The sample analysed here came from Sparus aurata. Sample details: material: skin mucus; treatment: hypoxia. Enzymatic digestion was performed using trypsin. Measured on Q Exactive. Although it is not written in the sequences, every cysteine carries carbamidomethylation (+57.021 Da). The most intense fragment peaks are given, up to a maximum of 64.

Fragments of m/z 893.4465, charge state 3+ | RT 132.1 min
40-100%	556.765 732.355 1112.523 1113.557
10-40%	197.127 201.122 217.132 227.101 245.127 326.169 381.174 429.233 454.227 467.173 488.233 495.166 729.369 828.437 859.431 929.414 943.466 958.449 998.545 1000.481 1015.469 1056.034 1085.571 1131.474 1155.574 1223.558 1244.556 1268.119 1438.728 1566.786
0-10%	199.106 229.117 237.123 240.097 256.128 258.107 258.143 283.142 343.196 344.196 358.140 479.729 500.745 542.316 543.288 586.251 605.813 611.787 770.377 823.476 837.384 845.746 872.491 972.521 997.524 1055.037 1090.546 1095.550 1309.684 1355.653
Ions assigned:
y6	732.355
y8 +PE	958.449
y8 2+	479.729
y9 +G	1015.469
y10 +P	1112.523
y10 2+	556.765
b2 +PF	245.127
b3 +V	344.196
b6 +FTH	729.369
b7 +V	828.437
b8 +D	943.466
b9 +G	1000.481
b9 2+	500.745
b10 +L	1113.557
b11 2+ +P	605.813
b12 +V	1309.684
b13 +E	1438.728
b14 +Q	1566.786
y2-H2O	258.143
y11-NH3	1223.558
y11-H2O 2+	611.787
b10-H2O	1095.550
a2	217.132
a10	1085.571
int(PV)	197.127
int(PE-CO)	199.106
int(VE-CO)	201.122
int(PE)	227.101
int(VE)	229.117
int(EQ-H2O)	240.097
int(EQ)	258.107
int(PVE)	326.169
int(EPM)	358.140
int(PGPE)	381.174
int(PVEQ)	454.227
int(PMEVE)	586.251
Suggested sequence: PFVFTHVDGLPVEQPGPEPMEVEK
Conf.: almost certain, 99%
Modifications: none | Elemental formula: C123H184N28O37S | Matched intensity: 71% | Cleavages seen: 14 of 23 | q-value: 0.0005 | Protein's organism: Sparus aurata | Order not fixed by the main ion series: P1-F2, F4-H6, P17-E18, P19-K24